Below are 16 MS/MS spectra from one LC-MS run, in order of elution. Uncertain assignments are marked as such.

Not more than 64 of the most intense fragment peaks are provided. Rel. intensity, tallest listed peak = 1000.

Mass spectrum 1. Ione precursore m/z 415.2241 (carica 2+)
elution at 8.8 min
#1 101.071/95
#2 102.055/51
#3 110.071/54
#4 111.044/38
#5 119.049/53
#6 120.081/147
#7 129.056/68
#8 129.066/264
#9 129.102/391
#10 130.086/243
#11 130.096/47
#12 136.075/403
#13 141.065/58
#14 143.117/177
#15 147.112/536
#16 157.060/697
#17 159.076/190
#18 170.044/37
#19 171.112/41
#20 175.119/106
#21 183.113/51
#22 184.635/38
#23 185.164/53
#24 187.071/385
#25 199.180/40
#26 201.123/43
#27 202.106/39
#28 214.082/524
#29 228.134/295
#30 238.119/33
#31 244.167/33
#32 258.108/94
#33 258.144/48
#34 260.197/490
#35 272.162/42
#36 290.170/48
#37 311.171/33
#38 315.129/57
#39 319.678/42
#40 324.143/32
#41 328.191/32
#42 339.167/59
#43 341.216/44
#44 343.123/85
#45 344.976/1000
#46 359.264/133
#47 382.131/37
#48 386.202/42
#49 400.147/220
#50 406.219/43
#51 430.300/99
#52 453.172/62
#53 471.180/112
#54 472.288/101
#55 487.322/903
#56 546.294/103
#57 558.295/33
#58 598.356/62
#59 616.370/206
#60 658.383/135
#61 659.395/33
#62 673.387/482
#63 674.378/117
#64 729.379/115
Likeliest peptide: [Formyl]-GAGEGAVLK (confidence 90%)
PTMs: formylation on the N-terminus
Intensity explained: 67%
Fragment matches:
y5 487.322
b2 157.060
y1 147.112
b3 214.082
y2 260.197
y7 673.387
y1-H2O 129.102
int. GE 187.071
int. GAV 228.134
a2 129.066
y1-NH3 130.086
b5 400.147
y6 616.370
int. GE-CO 159.076
int. AV-CO 143.117
y3 359.264
b6 471.180
y4 430.300
int. AGE 258.108
b4 343.123
y6-H2O 598.356
b6-H2O 453.172
a4 315.129
E immonium 102.055
int. GAVL 341.216
prec-H2O²⁺ 406.219
int. AV 171.112
b5-H2O 382.131
y5²⁺ 244.167
y7-H2O²⁺ 328.191

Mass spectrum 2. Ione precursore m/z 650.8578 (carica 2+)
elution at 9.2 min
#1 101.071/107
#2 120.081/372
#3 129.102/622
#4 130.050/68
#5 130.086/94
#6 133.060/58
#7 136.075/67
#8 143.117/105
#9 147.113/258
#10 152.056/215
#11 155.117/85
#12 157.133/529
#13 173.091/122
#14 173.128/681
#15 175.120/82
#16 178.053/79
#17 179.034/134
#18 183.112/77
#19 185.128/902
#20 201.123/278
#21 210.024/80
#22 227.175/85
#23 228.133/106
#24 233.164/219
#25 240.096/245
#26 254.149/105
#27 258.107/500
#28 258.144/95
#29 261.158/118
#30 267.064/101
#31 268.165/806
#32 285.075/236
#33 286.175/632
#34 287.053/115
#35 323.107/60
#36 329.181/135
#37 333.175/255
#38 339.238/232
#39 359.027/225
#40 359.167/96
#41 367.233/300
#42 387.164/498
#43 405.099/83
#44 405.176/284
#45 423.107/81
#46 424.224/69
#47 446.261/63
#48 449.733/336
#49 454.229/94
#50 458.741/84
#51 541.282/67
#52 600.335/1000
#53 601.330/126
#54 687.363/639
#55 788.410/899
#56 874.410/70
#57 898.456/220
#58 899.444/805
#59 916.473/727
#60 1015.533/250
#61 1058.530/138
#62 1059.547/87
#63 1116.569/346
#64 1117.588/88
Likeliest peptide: IATVQTSPGLADK (confidence 99%)
PTMs: none
Intensity explained: 68%
Fragment matches:
y6 600.335
b2 185.128
y8 788.410
b3-H2O 268.165
y9-NH3 899.444
y9 916.473
int. TV-CO 173.128
y7 687.363
b3 286.175
y1-H2O 129.102
a2 157.133
y11 1116.569
y9-H2O²⁺ 449.733
b4-H2O 367.233
int. TV 201.123
y1 147.113
y3 333.175
y10 1015.533
y9-H2O 898.456
int. TVQ 329.181
int. AT 173.091
Q immonium 101.071
int. VQ 228.133
int. PGLAD 454.229
y1-NH3 130.086
y9²⁺ 458.741
int. TV-H2O 183.112
y4 446.261

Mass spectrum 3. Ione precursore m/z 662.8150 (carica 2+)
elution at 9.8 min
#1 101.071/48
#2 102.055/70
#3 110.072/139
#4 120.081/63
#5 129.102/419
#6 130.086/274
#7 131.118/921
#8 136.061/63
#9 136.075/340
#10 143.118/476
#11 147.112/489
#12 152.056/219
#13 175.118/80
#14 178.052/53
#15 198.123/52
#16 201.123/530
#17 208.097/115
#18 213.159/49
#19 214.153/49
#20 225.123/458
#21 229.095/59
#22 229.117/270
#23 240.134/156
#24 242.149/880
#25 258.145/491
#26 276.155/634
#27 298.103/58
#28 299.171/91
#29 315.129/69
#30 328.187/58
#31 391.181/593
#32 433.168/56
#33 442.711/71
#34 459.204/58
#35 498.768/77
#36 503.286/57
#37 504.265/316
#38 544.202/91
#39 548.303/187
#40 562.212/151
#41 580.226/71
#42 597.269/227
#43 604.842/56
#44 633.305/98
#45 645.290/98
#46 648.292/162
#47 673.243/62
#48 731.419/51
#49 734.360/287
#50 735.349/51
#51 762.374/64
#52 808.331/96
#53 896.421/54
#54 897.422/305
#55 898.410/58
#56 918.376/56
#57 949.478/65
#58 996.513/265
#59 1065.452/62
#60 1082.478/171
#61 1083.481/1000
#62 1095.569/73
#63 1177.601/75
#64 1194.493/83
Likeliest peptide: LQGEYTELN[Deamidated]EK (confidence 99%)
PTMs: deamidation on N9
Intensity explained: 62%
Fragment matches:
y9 1083.481
b2 242.149
y2 276.155
y3 391.181
int. LN[Deamidated]-CO 201.123
y2-H2O 258.145
y1 147.112
b2-NH3 225.123
y1-H2O 129.102
Y immonium 136.075
y4 504.265
y7 897.422
y6 734.360
y1-NH3 130.086
int. LN[Deamidated] 229.117
y10-H2O²⁺ 597.269
y5 633.305
b3 299.171
E immonium 102.055
int. QGE 315.129
int. TELN[Deamidated] 459.204
a2 214.153
Q immonium 101.071

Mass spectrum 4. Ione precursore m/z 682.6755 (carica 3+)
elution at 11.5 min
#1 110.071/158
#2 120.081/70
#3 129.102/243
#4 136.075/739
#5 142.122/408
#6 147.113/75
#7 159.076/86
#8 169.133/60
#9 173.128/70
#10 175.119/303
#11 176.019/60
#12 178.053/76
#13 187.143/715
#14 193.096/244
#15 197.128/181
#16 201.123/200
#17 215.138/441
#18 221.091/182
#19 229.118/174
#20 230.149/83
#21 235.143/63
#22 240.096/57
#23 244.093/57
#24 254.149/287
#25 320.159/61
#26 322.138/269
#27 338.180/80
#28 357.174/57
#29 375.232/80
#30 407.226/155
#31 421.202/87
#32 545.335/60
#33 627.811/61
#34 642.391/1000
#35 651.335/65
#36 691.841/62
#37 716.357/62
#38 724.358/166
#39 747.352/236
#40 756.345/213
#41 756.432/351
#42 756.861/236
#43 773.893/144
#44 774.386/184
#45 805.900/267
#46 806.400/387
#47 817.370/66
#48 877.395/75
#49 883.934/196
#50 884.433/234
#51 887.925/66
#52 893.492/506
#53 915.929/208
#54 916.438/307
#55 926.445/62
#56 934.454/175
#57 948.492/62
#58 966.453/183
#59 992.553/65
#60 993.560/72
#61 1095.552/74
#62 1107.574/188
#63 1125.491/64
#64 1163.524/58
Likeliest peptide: ITGYVEQM[Oxidation]DVHNPGLTVR as its M+1 isotope (confidence 99%)
PTMs: oxidation on M8
Intensity explained: 75%
Fragment matches:
y6 642.391
Y immonium 136.075
a2 187.143
y8 893.492
b2 215.138
y14²⁺ M+1 806.400
y7 756.432
y16²⁺ M+1 916.438
y1 175.119
b3-H2O 254.149
int. TGY 322.138
y14²⁺ 805.900
int. GY-CO 193.096
y13-H2O²⁺ 747.352
y16-CH4SO²⁺ M+1 884.433
y16²⁺ 915.929
int. TV 201.123
y16-CH4SO²⁺ 883.934
y10 1107.574
y17²⁺ 966.453
int. GY 221.091
b2-H2O 197.128
int. VE 229.118
H immonium 110.071
y14-CH4SO²⁺ 773.893
int. TGYV 421.202
int. TG 159.076
y3 375.232
b16-H2O²⁺ 877.395
y9 M+1 993.560
int. TV-CO 173.128
y9 992.553
y12²⁺ 691.841
int. GYV 320.159
y11²⁺ 627.811
y5 545.335
int. VEQ 357.174

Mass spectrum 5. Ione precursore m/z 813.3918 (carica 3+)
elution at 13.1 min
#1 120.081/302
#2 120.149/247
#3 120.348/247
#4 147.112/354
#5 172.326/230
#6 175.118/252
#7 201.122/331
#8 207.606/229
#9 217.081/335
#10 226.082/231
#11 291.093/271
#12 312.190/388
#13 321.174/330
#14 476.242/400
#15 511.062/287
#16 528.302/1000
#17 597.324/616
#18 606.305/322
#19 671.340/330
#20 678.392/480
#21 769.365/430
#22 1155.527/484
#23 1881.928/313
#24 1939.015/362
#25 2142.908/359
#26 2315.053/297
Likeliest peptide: HVQSILTDGM[Oxidation]AINSNAYEGVSSK as its M+1 isotope (confidence 90%)
PTMs: oxidation on M10
Intensity explained: 30%
Fragment matches:
y11 1155.527
b6 678.392
y7 769.365
b9²⁺ 476.242
y1 147.112
y3 321.174
y6 606.305

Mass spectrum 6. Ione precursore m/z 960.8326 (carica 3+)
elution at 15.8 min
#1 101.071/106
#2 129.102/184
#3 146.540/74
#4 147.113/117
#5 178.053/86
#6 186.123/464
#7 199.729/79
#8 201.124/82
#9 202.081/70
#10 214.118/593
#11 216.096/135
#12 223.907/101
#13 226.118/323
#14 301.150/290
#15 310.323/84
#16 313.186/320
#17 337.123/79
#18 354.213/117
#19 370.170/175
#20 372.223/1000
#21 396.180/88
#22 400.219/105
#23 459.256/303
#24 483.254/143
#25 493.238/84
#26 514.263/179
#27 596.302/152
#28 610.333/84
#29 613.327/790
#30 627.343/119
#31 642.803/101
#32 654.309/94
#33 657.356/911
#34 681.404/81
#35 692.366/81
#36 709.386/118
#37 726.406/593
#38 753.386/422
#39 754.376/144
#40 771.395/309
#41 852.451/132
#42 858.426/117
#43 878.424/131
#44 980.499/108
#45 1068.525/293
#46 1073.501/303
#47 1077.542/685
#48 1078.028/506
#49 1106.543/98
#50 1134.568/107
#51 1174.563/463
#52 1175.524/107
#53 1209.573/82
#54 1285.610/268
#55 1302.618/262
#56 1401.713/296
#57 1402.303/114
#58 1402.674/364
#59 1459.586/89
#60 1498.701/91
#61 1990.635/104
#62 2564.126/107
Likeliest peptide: NVVSNVLPGSQLGGGVVQTNTSNPTSPQK as its M+1 isotope (confidence 95%)
PTMs: none
Intensity explained: 76%
Fragment matches:
y3 372.223
y6 657.356
b6 613.327
y22²⁺ 1077.542
b2 214.118
b7 726.406
a2 186.123
y11 1174.563
y7-H2O 753.386
int. PQ 226.118
b3 313.186
y7 771.395
y10 1073.501
y4 459.256
y13 1401.713
y22-H2O²⁺ 1068.525
int. VSN 301.150
y12-NH3 1285.610
y12 1302.618
y1-H2O 129.102
b5 514.263
int. PGSQ 370.170
b6-NH3 596.302
y7-NH3 754.376
int. PGSQL 483.254
int. SQ 216.096
b7-NH3 709.386
y1 147.113
y8 858.426
y3-H2O 354.213
Q immonium 101.071
b4 400.219
y12-H2O²⁺ 642.803
int. SN 202.081

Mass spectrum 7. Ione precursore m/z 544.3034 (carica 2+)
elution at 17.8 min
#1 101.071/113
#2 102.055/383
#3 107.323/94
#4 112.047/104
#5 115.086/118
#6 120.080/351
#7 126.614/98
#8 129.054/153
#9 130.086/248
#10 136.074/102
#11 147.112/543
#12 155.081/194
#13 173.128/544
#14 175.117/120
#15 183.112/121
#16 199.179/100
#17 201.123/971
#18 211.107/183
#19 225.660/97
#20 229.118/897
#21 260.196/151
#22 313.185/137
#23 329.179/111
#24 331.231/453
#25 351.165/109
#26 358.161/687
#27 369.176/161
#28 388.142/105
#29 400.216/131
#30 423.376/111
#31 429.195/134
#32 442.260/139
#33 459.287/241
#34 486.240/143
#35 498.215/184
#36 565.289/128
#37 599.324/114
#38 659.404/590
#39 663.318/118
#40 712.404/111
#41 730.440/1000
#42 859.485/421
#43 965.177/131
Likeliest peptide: [Formyl]-SIEASLQAIK (confidence 85%); something else (confidence 15%)
PTMs: formylation on the N-terminus
Intensity explained: 69%
Fragment matches:
y7 730.440
a2 201.123
b2 229.118
b3 358.161
y6 659.404
y1 147.112
y3 331.231
y8 859.485
E immonium 102.055
y1-NH3 130.086
y4 459.287
b5-H2O 498.215
b2-H2O 211.107
y2 260.196
y4-NH3 442.260
int. LQA 313.185
b4 429.195
int. ASLQ 400.216
Q immonium 101.071
int. SLQ 329.179

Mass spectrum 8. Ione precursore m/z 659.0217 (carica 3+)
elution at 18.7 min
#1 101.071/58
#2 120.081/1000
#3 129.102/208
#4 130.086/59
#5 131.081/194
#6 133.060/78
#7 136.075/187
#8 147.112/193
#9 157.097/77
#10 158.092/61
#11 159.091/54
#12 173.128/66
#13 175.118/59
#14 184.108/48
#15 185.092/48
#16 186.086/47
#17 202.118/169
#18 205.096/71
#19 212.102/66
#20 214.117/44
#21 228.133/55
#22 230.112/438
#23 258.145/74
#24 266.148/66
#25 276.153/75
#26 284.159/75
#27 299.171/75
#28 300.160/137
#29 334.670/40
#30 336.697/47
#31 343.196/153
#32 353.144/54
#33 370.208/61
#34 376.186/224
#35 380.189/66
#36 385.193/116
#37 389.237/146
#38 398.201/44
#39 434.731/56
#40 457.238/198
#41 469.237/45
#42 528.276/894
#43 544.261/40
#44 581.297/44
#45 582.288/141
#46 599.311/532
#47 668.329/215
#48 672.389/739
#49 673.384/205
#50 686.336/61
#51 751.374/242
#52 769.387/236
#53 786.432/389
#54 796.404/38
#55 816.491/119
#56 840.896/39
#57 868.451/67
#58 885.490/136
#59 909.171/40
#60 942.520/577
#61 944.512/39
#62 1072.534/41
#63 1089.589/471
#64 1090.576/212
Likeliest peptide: [Carbamidomethyl]-TALNAASTVFGVNPSVLEK (confidence 70%); something else (confidence 30%)
Fragment matches:
F immonium 120.081
b5 528.276
y6 672.389
y9 942.520
b6 599.311
y10 1089.589
b2 230.112
y7 786.432
b8-H2O 769.387
b7-H2O 668.329
y1-H2O 129.102
b4 457.238
a1 131.081
y1 147.112
a2 202.118
b3 343.196
y3 389.237
b6-NH3 582.288
int. GV 157.097
y2 276.153
int. PSV 284.159
int. ALN 299.171
y2-H2O 258.145
int. FG 205.096
b9-H2O 868.451
int. PSV-H2O 266.148
b2-H2O 212.102
int. ALNA 370.208
b7 686.336
int. NA-CO 158.092
y1-NH3 130.086
int. LN 228.133
int. PS 185.092
int. NA 186.086
y6²⁺ 336.697
int. VN 214.117
int. VNPS 398.201
b6-H2O 581.297
b11-H2O 1072.534

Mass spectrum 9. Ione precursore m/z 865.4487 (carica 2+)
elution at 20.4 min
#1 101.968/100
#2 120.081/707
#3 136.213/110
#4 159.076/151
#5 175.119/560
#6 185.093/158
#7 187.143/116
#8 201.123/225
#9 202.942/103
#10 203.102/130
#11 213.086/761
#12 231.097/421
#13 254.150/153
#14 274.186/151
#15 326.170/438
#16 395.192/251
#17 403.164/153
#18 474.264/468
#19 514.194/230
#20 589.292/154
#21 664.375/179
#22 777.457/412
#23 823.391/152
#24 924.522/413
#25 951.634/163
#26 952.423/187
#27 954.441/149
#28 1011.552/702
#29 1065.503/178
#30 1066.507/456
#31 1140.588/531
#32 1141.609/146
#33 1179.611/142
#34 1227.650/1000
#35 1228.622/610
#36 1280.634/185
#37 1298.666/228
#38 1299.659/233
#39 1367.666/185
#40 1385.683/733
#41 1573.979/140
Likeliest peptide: ETISASESFINYLVR as its M+1 isotope (confidence 99%)
PTMs: none
Intensity explained: 69%
Fragment matches:
y10 1227.650
b2-H2O 213.086
y12 1385.683
F immonium 120.081
y8 1011.552
y1 175.119
y9 1140.588
b10 M+1 1066.507
b3-H2O 326.170
b2 231.097
y7 924.522
y6 777.457
y11 M+1 1299.659
y11 1298.666
int. IS 201.123
b9 952.423
y5 664.375
b10 1065.503
int. SA 159.076
y2 274.186
a2 203.102

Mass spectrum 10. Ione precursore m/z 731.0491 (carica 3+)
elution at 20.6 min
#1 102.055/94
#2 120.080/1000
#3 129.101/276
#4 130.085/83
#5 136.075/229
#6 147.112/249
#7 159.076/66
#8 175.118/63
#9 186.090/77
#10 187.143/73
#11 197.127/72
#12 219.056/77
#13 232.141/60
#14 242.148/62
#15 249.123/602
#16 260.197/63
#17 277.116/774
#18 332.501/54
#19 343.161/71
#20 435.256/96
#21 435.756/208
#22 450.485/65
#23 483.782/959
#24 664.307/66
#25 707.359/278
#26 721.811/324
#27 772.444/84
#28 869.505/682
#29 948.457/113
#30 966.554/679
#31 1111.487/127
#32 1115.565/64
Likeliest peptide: FEVDESKFELPPGIENVLK as its M+1 isotope (confidence 90%)
PTMs: none
Intensity explained: 77%
Fragment matches:
F immonium 120.080
y9²⁺ 483.782
b2 277.116
y8 869.505
y9 966.554
a2 249.123
y1-H2O 129.101
y1 147.112
y8²⁺ M+1 435.756
b9 1111.487
y8²⁺ 435.256
E immonium 102.055
y1-NH3 130.085
int. ENV 343.161
y2 260.197

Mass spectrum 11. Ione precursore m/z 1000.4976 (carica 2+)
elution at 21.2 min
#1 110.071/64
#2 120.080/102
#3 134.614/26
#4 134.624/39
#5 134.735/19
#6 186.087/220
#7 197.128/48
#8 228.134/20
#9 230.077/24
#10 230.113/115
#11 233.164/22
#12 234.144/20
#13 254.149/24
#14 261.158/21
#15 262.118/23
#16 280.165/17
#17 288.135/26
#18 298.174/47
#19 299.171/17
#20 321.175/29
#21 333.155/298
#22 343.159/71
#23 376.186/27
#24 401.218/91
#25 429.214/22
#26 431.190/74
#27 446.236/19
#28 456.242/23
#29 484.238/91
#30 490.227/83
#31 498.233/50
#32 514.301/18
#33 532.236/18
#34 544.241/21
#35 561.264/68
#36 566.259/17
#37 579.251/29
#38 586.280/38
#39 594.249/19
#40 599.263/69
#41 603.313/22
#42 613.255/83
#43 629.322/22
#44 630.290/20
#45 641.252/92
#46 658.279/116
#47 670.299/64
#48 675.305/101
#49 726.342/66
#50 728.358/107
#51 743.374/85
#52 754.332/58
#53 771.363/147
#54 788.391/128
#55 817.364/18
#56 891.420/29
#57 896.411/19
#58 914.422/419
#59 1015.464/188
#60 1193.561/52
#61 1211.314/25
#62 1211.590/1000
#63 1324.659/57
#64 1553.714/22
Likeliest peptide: ANFLDNIPVTPFADYSSK as its M+1 isotope (confidence 99%)
PTMs: none
Intensity explained: 75%
Fragment matches:
y11 1211.590
y8 914.422
b3 333.155
b2 186.087
y9 1015.464
b7-NH3 771.363
b7 788.391
b6-NH3 658.279
F immonium 120.080
b6 675.305
y4 484.238
int. NFLD 490.227
int. PFAD 431.190
int. LDN 343.159
y5 599.263
b5 561.264
y6 670.299
y12 1324.659
int. PV 197.128
int. PVT 298.174
y3 321.175
int. FLD 376.186
int. DN 230.077
int. NF 262.118
int. LDNI 456.242
int. FL-CO 233.164
b4-NH3 429.214
b5-NH3 544.241
int. FL 261.158
int. NI 228.134
y2 234.144
b4 446.236
int. PFADY 594.249
y8-H2O 896.411
y7 817.364
int. PVT-H2O 280.165

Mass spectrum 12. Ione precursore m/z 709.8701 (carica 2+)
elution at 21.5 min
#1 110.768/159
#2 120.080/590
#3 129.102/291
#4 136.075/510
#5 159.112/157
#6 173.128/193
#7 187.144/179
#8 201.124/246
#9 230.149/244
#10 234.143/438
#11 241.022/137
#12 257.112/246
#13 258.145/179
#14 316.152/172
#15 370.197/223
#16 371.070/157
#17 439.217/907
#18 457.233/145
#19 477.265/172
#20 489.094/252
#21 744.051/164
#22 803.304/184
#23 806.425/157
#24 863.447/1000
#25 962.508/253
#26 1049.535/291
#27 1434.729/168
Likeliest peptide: [Formyl]-DILSVGESLSGVSK (confidence 85%); something else (confidence 15%)
PTMs: formylation on the N-terminus
Intensity explained: 61%
Fragment matches:
y9 863.447
b4-H2O 439.217
y2 234.143
y11 1049.535
y1-H2O 129.102
y10 962.508
int. LS 201.124
b2 257.112
b3 370.197
int. LS-CO 173.128
int. LSG 258.145
y5 477.265
y8 806.425
b4 457.233

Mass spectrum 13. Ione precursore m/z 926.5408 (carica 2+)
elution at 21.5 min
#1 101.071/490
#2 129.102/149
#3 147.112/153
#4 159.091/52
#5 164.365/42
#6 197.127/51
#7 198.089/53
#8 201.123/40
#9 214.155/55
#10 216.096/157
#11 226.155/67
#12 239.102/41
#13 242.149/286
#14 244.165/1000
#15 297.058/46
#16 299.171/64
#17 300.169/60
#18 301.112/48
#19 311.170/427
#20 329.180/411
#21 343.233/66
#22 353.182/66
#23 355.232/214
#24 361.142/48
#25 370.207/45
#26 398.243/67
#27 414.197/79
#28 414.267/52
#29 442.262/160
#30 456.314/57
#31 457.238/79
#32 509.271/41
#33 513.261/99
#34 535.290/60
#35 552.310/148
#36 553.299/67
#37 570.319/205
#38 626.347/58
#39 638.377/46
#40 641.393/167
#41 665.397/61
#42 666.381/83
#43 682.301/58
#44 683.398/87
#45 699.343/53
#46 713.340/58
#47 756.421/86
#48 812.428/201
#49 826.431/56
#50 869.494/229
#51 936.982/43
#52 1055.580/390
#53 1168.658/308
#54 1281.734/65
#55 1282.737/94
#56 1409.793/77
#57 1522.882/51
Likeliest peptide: ISQIQLIWLDGQLVPK as its M+1 isotope (confidence 99%)
PTMs: none
Intensity explained: 85%
Fragment matches:
y2 244.165
Q immonium 101.071
b3-H2O 311.170
b3 329.180
y9 1055.580
y10 1168.658
int. QI 242.149
y8 869.494
int. IQL 355.232
b5 570.319
y6 641.393
b4 442.262
int. SQ 216.096
y1 147.112
y1-H2O 129.102
b5-H2O 552.310
y11 M+1 1282.737
b6 683.398
y7 756.421
b6-NH3 666.381
int. SQIQ 457.238
int. LDGQ 414.197
y12 1409.793
y2-H2O 226.155
b5-NH3 553.299
y3 343.233
y11 1281.734
int. GQL 299.171
b6-H2O 665.397
int. IW 300.169
y4 456.314
int. QI-CO 214.155
a4 414.267
W immonium 159.091
y13 1522.882
int. VP 197.127
int. DGQ 301.112
int. QIQ 370.207
b2 201.123

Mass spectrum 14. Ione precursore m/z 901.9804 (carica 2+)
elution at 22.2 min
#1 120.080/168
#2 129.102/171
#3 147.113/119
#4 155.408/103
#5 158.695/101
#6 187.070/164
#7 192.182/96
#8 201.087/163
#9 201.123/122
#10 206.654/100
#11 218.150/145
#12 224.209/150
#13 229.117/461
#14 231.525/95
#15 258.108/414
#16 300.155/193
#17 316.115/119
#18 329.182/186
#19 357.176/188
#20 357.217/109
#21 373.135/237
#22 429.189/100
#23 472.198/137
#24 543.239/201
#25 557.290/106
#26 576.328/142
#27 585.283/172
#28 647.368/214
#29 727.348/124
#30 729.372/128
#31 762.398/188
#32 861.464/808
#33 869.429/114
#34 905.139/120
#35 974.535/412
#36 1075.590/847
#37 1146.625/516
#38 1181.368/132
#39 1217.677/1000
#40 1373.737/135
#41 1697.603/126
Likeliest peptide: LDAEGVAATIVDASSAIAK as its M+1 isotope (confidence 99%)
PTMs: none
Intensity explained: 77%
Fragment matches:
y13 1217.677
y11 1075.590
y9 861.464
y12 1146.625
b2 229.117
int. AEG 258.108
y10 974.535
int. DAEG 373.135
y7 647.368
b3 300.155
int. AEGV 357.176
y8 762.398
b6 585.283
y1-H2O 129.102
int. DA 187.070
int. AE 201.087
y2 218.150
y6 576.328
y15 1373.737
b8 727.348
a2 201.123
y1 147.113
a6 557.290
b4 429.189

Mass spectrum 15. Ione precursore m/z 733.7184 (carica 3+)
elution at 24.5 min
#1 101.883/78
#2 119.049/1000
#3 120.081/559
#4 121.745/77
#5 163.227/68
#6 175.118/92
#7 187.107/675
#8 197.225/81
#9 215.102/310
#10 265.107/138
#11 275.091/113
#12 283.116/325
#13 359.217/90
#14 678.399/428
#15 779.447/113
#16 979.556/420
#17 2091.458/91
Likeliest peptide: DVFTSDIDNLVSLTPIGHVR as its M+1 isotope (confidence 85%); DVFTSDIDN[Deamidated]LVSLTPIGHVR (confidence 5%)
The 1 Da shift has two readings: isotope or deamidation.
PTMs: none
Intensity explained: 56%
Fragment matches for the first candidate:
a2 187.107
F immonium 120.081
y6 678.399
y9 979.556
b2 215.102
y7 779.447
y1 175.118

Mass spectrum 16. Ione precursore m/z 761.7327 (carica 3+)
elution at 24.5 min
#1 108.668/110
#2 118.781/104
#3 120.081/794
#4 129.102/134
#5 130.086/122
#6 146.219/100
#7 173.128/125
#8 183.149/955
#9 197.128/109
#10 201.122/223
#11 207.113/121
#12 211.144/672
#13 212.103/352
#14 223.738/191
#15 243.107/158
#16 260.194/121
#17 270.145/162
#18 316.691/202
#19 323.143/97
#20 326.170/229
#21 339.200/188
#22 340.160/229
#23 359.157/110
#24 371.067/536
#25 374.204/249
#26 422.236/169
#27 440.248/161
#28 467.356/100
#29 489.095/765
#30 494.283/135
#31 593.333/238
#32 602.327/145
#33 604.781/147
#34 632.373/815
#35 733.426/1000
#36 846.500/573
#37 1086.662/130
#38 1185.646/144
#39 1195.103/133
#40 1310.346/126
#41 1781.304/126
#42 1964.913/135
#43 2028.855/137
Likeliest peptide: LDPIYSFFNPNQITPIQFK as its M+1 isotope (confidence 85%); something else (confidence 15%)
PTMs: none
Intensity explained: 67%
Fragment matches:
y6 733.426
int. PI-CO 183.149
y5 632.373
F immonium 120.081
int. PI 211.144
y7 846.500
int. NP 212.103
int. PIY 374.204
y10²⁺ 593.333
int. PNQ 340.160
b3 326.170
a2 201.122
y5²⁺ 316.691
int. PIQ 339.200
y3 422.236
int. QITP 440.248
int. NQ 243.107
b5 602.327
y10 1185.646
y1-H2O 129.102
y1-NH3 130.086

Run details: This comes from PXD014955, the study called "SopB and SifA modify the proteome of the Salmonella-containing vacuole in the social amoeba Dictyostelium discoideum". Species listed for the study: Dictyostelium discoideum and Salmonella enterica subsp. enterica serovar Typhimurium str. 14028S. Sample conditions: fraction: gel slice 2. Peptides were generated by digestion with trypsin. Fragment spectra were generated by HCD and measured on Q Exactive.